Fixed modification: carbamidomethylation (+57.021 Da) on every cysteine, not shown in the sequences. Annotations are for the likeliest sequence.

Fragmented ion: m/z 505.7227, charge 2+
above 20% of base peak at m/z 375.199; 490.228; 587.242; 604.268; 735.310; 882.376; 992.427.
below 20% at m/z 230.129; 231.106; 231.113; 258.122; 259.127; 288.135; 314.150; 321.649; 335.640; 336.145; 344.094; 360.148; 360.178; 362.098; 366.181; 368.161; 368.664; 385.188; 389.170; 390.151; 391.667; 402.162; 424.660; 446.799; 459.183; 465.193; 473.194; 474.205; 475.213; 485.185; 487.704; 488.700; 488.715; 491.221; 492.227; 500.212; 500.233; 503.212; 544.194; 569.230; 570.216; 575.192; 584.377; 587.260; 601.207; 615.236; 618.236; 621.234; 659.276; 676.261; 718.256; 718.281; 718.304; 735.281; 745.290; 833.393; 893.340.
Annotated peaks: 258.122 [b2-H2O], 368.161 [y6²⁺], 375.199 [y3], 389.170 [b3-H2O], 390.151 [b3-NH3], 473.194 [y4-NH3], 490.228 [y4], 503.212 [b4-H2O], 587.242 [y5-NH3], 604.268 [y5], 618.236 [b5-H2O], 718.281 [y6-NH3], 735.310 [y6], 882.376 [y7]
Candidate: QFMNDAER
Estimated probability: 99%
Runners-up: nothing close
Modifications: none; Chemical formula: C41H63N13O15S; Theoretical neutral mass: 1009.4287 Da; Explained intensity: 52%; Cleavages seen: 5 of 7; Source protein: Nitroreductase domain-containing protein (BruAb2_0725, Q577Q3); Protein positions: 187-194; Order not fixed by the main ion series: A6-R8

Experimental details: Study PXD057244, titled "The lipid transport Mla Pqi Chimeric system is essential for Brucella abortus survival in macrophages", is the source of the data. The sample analysed here came from Brucella abortus. Recorded for this sample: material: cell lysate; extract: Strep-tag affinity pull-down of MpcA (MagStrep XT beads). Enzyme: trypsin. The peptides were measured on timsTOF Pro.